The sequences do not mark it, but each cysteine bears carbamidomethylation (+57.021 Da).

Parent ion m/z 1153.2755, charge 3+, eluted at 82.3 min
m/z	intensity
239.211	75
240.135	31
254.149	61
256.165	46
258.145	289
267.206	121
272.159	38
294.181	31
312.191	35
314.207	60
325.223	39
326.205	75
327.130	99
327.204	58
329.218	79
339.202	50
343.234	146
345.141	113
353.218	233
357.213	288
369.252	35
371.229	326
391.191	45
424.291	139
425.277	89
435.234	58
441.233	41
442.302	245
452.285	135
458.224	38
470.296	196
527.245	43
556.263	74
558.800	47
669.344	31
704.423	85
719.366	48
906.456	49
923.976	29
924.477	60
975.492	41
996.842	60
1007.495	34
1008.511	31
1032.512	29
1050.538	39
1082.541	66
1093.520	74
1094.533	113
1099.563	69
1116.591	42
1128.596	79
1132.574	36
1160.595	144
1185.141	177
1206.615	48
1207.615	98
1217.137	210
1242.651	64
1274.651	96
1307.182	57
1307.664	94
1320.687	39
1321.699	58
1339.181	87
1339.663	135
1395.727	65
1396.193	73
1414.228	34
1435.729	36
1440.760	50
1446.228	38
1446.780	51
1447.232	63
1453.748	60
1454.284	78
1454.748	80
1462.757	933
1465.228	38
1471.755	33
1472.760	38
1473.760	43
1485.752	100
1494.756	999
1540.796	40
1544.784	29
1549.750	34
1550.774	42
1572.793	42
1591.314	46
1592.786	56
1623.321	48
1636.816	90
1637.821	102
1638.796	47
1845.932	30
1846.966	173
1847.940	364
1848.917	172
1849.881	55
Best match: VLTGVPTLEDLGVTLTTM(ox)EQQVPWELRPYR, very high
Modified residues: oxidation on M18; Elemental formula: C155H249N39O48S; Matched intensity: 60%; Bonds covered: 17 of 29; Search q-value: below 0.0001; Order not shown by the fragments: V1-L2, G12-V13, T14-L15, T17-E19, Q20-V22, P23-E25, L26-R27, P28-R30
Annotated peaks:
y3+: 435.234
y5+: 704.423
y8+: 1116.591
y8++: 558.800
y11+: 1471.755
y14+: 1848.917
y15++: 975.492
y17++: 1082.541
y19++: 1160.595
y20++: 1217.137
y21++: 1274.651
y22++: 1339.181
y23++: 1395.727
y24++: 1446.228
y25++: 1494.756
y27++: 1572.793
y28++: 1623.321
b3+: 314.207
b4+: 371.229
b5+: 470.296
y8-NH3+: 1099.563
y11-H2O+: 1453.748
y11-NH3+: 1454.748
y19-CH4SO++: 1128.596
y20-CH4SO++: 1185.141
y21-CH4SO++: 1242.651
y24-CH4SO++: 1414.228
y25-CH4SO++: 1462.757
y25-H2O++: 1485.752
y27-CH4SO++: 1540.796
b4-H2O+: 353.218
b5-H2O+: 452.285
a4+: 343.234
a5+: 442.302
int TGV-H2O: 240.135
int GVP: 254.149
int TGV: 258.145
int LTG: 272.159
int PTL-H2O: 294.181
int PTL: 312.191
int PTLE: 441.233
int PTLED: 556.263
int PTLEDL: 669.344
y11+ M+1: 1472.760
y11+ M+2: 1473.760

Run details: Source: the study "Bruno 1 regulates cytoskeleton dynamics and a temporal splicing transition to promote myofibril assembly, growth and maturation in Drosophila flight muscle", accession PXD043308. Sampled organism(s): Drosophila melanogaster. Sample details: material: flight muscle. Proteins were digested with trypsin. Mass spectrometer Q Exactive HF, fragmentation HCD.